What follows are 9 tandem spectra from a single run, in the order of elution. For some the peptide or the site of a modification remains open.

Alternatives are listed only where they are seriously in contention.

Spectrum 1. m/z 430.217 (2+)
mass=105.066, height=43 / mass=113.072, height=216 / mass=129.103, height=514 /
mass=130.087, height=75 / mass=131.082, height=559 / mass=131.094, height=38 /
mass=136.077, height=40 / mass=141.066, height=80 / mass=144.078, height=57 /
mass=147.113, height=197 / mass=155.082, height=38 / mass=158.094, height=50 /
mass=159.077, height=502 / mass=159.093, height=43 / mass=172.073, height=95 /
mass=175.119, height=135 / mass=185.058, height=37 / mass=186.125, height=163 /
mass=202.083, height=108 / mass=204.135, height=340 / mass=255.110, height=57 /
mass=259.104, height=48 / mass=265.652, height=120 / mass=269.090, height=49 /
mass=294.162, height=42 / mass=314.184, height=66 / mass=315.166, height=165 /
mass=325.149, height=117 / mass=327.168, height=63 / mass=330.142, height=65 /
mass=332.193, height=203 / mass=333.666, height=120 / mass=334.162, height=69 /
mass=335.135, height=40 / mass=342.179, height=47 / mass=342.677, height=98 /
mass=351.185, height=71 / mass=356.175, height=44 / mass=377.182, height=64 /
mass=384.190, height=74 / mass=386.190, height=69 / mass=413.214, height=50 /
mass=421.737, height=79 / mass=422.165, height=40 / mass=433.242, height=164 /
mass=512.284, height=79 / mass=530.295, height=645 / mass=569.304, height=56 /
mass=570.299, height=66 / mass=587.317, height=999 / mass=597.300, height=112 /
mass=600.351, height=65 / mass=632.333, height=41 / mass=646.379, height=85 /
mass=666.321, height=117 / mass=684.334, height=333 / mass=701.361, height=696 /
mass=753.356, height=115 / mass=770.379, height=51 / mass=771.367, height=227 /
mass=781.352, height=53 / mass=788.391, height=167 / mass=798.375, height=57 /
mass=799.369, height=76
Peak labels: y1 (147.113), y2 (204.135), y3 (332.193), y4 (433.242), y5 (530.295), y5^2 (265.652), y6 (587.317), y6^2 (294.162), y7 (701.361), y7^2 (351.185), y8 (788.391), b2 (159.077), b4 (330.142), y1-H2O (129.103), y1-NH3 (130.087), y2-H2O (186.125), y3-H2O (314.184), y3-NH3 (315.166), y5-H2O (512.284), y6-H2O (569.304), y7-NH3 (684.334), y7-H2O^2 (342.179), y8-H2O (770.379), y8-NH3 (771.367), y8-NH3^2 (386.190), b2-H2O (141.066), b3-H2O (255.110), a2 (131.082), internal-NG-CO (144.078), internal-GP (155.082), internal-NG (172.073), internal-SN (202.083), internal-SNG (259.104), internal-PTQ (327.168), internal-GPTQ (384.190)
Plausible peptides: {"ASNGPTQGK": "firm, 99%"}
Cleavage: one end was not made by the enzyme
Stretches of unproven order: none

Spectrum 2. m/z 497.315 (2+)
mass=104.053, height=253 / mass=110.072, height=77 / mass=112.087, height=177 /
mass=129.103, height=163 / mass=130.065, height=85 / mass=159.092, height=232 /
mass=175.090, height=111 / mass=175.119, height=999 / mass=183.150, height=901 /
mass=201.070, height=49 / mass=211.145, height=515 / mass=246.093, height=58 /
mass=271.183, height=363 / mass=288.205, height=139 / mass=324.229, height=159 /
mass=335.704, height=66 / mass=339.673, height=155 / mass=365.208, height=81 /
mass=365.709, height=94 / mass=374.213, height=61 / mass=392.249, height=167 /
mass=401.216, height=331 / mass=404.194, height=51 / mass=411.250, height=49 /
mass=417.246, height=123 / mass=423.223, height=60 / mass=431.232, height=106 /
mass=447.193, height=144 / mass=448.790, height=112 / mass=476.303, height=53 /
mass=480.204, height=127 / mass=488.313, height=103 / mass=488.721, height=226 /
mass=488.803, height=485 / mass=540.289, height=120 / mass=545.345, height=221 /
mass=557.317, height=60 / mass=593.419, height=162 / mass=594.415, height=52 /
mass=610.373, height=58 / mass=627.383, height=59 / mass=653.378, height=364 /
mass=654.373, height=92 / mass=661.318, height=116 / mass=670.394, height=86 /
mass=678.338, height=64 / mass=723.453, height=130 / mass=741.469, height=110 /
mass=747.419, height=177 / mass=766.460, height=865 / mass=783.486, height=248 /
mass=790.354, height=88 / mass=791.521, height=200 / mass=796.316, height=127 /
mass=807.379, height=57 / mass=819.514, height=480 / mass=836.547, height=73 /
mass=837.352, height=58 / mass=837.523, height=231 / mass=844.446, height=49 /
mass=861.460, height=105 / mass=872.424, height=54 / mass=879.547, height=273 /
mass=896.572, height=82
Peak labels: y1 (175.119), y3 (401.216), y4 (557.317), y5^2 (335.704), y6 (783.486), y6^2 (392.249), y7 (896.572), y7^2 (448.790), b2 (211.145), b3 (324.229), b5 (593.419), b7 (819.514), y4-NH3 (540.289), y5-NH3 (653.378), y6-NH3 (766.460), y7-NH3 (879.547), b5-H2O^2 (288.205), a2 (183.150), a7 (791.521), precursor-H2O^2 (488.313), precursor-NH3^2 (488.803), imm R-NH3 (112.087)
Plausible peptides: {"PIILRPER": "firm, 99%"}
Stretches of unproven order: P6-E7

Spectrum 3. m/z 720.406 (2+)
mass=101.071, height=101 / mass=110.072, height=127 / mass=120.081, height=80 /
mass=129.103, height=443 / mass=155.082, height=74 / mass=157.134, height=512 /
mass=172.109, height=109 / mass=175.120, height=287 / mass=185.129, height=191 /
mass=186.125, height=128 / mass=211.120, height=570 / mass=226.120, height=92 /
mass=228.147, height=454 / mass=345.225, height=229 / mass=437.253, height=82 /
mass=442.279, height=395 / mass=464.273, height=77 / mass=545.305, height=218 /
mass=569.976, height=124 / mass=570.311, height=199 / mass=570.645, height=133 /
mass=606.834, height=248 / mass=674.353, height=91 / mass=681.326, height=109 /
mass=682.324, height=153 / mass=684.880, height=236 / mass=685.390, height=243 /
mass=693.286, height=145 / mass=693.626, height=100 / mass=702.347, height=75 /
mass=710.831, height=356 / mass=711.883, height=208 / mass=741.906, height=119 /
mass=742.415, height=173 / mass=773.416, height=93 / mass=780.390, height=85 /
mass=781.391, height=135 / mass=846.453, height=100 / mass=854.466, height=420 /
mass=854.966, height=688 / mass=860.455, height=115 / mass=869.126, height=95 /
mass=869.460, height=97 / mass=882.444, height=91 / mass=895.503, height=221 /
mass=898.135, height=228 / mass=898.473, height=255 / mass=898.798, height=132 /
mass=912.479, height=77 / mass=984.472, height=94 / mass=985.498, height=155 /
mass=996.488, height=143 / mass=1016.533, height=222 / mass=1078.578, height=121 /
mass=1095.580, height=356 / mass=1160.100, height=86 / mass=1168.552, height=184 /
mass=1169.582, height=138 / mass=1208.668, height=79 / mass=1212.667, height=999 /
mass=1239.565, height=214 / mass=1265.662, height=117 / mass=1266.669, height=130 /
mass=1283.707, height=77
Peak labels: y1 (175.120), y3 (345.225), y5 (545.305), y6 (674.353), y7 (773.416), y8 (860.455), y10 (1016.533), y12 (1212.667), y12^2 (606.834), y13^2 (684.880), b2 (228.147), b9 (895.503), b11 (1095.580), b12 (1208.668), b2-NH3 (211.120), precursor-NH3^2 (711.883)
Plausible peptides: {"ARPVGVSVEAELGR": "firm, 99%"}
Cleavage: one end was not made by the enzyme
Stretches of unproven order: P3-V4, G5-V6, A10-E11

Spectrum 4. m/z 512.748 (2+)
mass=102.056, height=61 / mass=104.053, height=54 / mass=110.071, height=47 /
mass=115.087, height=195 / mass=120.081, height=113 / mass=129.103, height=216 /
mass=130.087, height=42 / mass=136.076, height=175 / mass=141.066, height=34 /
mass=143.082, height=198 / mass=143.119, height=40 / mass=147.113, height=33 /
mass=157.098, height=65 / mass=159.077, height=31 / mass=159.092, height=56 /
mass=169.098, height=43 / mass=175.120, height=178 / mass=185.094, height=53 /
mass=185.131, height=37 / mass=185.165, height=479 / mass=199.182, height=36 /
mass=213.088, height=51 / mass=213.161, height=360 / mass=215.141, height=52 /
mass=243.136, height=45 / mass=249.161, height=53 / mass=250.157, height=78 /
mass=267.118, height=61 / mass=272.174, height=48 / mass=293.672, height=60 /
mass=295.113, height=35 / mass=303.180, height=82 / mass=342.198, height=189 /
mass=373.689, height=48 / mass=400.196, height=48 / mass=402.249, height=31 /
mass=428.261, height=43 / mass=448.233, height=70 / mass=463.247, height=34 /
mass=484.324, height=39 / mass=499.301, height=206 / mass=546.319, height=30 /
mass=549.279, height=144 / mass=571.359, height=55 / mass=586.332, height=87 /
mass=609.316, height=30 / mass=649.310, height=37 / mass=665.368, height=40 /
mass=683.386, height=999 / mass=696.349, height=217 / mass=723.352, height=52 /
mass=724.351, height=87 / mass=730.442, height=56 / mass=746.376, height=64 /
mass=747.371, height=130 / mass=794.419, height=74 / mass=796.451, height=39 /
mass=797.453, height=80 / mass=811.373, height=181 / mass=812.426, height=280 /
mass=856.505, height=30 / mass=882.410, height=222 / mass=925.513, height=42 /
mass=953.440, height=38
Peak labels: y1 (175.120), y3 (448.233), y4 (549.279), y5 (696.349), y6 (811.373), y7 (882.410), y8 (953.440), b2 (143.082), a2 (115.087), imm F (120.081), imm W (159.092)
Plausible peptides: {"AAADFTAW[Oxidation]R": "fair, 75%", "something unlisted": "speculative, 25%"}

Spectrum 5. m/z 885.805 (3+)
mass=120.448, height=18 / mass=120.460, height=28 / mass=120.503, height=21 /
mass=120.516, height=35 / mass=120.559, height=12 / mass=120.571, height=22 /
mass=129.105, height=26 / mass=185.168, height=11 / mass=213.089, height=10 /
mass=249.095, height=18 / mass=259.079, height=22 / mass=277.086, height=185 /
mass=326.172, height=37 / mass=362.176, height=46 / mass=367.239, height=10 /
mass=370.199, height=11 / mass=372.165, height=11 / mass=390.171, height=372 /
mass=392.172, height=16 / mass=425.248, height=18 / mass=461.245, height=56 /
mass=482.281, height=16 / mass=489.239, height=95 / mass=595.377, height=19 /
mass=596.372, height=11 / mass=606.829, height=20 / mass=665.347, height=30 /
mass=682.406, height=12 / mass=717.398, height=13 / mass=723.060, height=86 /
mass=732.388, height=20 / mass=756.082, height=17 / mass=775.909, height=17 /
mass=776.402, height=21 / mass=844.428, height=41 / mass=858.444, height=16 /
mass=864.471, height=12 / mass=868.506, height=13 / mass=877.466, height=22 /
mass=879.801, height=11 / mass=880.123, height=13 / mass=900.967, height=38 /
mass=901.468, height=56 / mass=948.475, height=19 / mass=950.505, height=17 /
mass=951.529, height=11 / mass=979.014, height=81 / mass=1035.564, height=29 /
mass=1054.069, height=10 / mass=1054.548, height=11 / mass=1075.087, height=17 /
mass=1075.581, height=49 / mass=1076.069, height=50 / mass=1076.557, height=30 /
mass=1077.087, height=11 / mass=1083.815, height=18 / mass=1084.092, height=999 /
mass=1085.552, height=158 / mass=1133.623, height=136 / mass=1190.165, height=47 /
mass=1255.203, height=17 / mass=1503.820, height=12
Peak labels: no assignments
Plausible peptides: no reliable match

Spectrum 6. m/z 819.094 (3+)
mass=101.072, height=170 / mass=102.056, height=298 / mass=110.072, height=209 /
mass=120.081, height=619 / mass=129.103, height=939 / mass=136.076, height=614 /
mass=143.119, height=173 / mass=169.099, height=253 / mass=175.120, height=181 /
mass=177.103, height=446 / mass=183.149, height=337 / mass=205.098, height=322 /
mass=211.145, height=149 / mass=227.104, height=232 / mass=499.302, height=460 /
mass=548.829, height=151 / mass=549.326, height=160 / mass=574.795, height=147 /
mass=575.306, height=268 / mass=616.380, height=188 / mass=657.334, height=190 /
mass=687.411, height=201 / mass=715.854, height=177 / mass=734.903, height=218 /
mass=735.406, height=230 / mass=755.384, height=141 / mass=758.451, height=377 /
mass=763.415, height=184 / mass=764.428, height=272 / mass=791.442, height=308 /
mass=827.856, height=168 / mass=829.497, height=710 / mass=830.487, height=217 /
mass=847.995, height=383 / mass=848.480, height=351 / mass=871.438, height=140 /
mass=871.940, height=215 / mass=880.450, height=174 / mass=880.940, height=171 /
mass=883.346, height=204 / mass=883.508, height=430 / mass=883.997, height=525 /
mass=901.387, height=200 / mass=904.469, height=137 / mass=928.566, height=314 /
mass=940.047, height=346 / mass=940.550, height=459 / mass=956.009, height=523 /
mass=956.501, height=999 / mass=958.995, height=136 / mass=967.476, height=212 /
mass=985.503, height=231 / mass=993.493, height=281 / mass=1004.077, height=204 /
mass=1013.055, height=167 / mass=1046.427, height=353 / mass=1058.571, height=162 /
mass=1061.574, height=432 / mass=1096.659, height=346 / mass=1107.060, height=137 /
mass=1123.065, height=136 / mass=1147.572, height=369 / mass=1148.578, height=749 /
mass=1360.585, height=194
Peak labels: y1 (175.120), y5 (575.306), y10 (1147.572), y15^2 (871.438), b2 (205.098), a2 (177.103), imm E (102.056), imm F (120.081), imm Y (136.076), y15^2 isotope (871.940), y10 isotope (1148.578)
Plausible peptides: {"GFEPLPAGFKYVPFNDVEALSR picked at isotope +2": "tentative, 50%", "something unlisted": "tentative, 50%"}

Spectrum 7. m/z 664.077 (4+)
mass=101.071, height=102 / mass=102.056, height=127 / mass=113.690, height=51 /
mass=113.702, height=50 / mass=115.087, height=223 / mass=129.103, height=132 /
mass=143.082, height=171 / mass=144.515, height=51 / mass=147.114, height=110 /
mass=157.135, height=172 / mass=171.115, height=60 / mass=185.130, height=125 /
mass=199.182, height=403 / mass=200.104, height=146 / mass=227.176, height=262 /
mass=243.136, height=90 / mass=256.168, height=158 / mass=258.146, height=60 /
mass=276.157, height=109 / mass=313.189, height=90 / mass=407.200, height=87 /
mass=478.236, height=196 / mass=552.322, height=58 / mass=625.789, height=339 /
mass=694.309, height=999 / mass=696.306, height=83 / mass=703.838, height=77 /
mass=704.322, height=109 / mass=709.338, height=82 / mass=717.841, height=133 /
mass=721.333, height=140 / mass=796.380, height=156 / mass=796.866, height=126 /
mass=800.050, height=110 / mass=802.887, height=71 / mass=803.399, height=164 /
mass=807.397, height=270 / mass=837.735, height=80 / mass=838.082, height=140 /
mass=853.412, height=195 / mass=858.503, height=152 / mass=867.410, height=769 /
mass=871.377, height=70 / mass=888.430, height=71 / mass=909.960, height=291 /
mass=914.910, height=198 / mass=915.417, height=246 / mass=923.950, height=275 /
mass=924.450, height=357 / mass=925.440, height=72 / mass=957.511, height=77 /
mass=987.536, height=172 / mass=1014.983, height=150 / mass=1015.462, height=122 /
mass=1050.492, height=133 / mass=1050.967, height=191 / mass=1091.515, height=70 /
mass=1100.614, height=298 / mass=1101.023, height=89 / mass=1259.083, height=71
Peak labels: y1 (147.114), y2 (276.157), y3 (407.200), y4 (478.236), y6 (694.309), y7 (807.397), y17^2 (914.910), y19^2 (1014.983), y20^2 (1050.492), b2 (143.082), b3 (256.168), y1-H2O (129.103), y2-H2O (258.146), y21-NH3^2 (1091.515), a2 (115.087), internal-IAQ (313.189), imm Q (101.071), imm E (102.056), y17^2 isotope (915.417)
Plausible peptides: {"AAIAQVASISANDPSIGELISEAMEK, carrying a potassium ion in place of a proton (+37.956 Da) at an undetermined site": "tentative, 40%", "something unlisted": "tentative, 60%"}

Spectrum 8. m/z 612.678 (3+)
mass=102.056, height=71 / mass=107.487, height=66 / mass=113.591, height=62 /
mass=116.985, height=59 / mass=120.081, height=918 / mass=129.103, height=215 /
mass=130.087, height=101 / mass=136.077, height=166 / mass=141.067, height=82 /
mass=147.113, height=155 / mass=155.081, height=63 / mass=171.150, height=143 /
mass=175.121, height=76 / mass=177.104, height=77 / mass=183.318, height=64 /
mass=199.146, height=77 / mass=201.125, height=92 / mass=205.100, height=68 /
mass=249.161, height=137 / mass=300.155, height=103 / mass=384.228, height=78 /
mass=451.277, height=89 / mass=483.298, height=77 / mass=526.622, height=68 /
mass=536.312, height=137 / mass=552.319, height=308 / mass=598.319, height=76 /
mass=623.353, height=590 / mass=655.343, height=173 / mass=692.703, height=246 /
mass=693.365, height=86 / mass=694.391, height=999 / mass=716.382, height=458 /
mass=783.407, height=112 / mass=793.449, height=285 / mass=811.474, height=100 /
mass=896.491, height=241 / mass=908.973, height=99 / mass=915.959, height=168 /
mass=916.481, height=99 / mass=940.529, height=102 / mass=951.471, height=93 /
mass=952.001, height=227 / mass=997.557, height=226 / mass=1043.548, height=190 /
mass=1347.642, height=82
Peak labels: y1 (175.121), y3 (451.277), y4 (552.319), y5 (623.353), y6 (694.391), y7 (793.449), y8 (940.529), y9 (997.557), b5 (384.228), b6 (483.298), b8 (655.343), b11 (896.491), b12 (1043.548), internal-VV-CO (171.150), internal-GF-CO (177.104), internal-VV (199.146), internal-GF (205.100), internal-DLA (300.155), imm F (120.081), imm Y (136.077)
Plausible peptides: {"LGGGVVGDLAGFVAATYLR": "firm, 99%"}
Cleavage: one end was not made by the enzyme
Stretches of unproven order: L1-V5, G7-D8, L9-A10, Y17-L18

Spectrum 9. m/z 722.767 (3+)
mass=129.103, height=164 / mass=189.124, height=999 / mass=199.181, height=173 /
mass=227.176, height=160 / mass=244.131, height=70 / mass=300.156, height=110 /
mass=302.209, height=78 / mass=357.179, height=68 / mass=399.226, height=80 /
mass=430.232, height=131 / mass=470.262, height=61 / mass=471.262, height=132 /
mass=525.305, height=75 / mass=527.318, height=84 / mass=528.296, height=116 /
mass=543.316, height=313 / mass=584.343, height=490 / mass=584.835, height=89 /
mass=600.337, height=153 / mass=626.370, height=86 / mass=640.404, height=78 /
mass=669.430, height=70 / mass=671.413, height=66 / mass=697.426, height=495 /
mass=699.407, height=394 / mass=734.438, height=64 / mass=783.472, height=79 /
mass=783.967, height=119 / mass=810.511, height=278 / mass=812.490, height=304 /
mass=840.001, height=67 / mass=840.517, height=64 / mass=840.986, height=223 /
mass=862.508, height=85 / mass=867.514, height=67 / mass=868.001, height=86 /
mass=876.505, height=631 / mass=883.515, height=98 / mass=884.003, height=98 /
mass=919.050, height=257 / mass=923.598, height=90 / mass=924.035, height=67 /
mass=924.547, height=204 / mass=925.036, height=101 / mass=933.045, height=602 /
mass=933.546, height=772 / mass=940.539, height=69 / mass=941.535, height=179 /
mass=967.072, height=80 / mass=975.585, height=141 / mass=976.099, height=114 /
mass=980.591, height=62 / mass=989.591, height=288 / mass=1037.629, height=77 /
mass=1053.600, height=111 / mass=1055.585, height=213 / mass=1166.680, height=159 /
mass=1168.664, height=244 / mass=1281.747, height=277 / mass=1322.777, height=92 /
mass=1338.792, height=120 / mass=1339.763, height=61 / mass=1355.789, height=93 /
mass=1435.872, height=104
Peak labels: no assignments
Plausible peptides: unknown

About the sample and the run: This one is from Desulfofundulus sp. TPOSR. Conditions of this sample: strain: TPOSR (DSM 110707); genome: GCF_011393055.1; material: cells; treatment: lactate (20 mM) as electron donor; time: mid-exponential phase. The peptides result from digestion with trypsin. Fragmentation by HCD; spectra measured on Orbitrap Exploris 480.